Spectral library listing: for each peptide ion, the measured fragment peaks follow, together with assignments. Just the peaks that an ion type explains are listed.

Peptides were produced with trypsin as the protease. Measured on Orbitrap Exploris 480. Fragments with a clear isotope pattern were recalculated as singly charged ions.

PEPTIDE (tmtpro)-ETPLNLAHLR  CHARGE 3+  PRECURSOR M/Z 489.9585
110.0708	22	immonium H
175.1185	18	y_1
209.1028	9	int(AH)
213.1342	3	y_3 2+
223.1548	3	int(HL-CO)
251.1499	4	int(HL)
288.2018	5	y_2
305.2136	13	whole tag
322.1866	6	int(LAH)
325.1854	3	int(PLN)
408.2344	8	y_3-NH3
425.2610	15	y_3
434.2558	23	b_1
496.2979	29	y_4
507.3071	7	a_2
517.2927	26	b_2-H2O
535.3032	100	b_2
609.3813	15	y_5
706.3978	10	y_6-NH3
723.4234	39	y_6
745.4399	16	b_4
836.5095	7	y_7
859.4824	6	b_5
933.5582	4	y_8
Confidence: very high, 99%

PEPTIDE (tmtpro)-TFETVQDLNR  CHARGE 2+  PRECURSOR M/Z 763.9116
112.0864	7	immonium R-NH3
158.0920	5	y_1-NH3
175.1185	32	y_1
272.1346	9	y_2-NH3
305.2137	12	whole tag
402.2447	47	y_3
406.2606	3	b_1
517.2717	5	y_4
535.3207	3	b_2-H2O
553.3268	3	b_2
682.3707	6	b_3
744.3942	3	y_6
783.4189	11	b_4
845.4437	16	y_7
882.4876	4	b_5
1121.5559	11	y_9
1125.5715	13	b_7
1526.8063	100	parent
Confidence: very high, 99%